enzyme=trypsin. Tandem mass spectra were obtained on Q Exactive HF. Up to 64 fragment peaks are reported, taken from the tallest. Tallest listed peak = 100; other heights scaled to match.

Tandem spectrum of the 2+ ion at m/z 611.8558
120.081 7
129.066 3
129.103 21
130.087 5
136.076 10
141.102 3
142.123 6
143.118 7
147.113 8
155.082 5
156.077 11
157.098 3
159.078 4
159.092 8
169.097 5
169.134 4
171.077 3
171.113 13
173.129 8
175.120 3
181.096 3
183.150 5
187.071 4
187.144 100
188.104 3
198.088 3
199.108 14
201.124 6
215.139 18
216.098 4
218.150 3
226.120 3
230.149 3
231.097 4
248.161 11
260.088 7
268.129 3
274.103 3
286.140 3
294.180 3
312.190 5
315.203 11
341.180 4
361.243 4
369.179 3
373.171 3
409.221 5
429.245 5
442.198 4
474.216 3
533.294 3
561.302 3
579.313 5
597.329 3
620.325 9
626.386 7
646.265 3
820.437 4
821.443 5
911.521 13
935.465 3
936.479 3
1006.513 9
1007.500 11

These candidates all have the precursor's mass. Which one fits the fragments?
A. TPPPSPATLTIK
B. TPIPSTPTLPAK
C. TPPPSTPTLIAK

B fits best. Matched ions (b and y): 3 for A, 8 for B and 3 for C.

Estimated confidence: 0.99
Ion assignments: 129.103 [y1-H2O], 130.087 [y1-NH3], 147.113 [y1], 171.113 [a2], 181.096 [b2-H2O], 199.108 [b2], 201.124 [y2-NH3], 218.150 [y2], 268.129 [internal PST-H2O], 286.140 [internal PST], 294.180 [b3-H2O], 312.190 [b3], 315.203 [y3], 579.313 [b6-H2O], 597.329 [b6], 626.386 [y6], 911.521 [y9]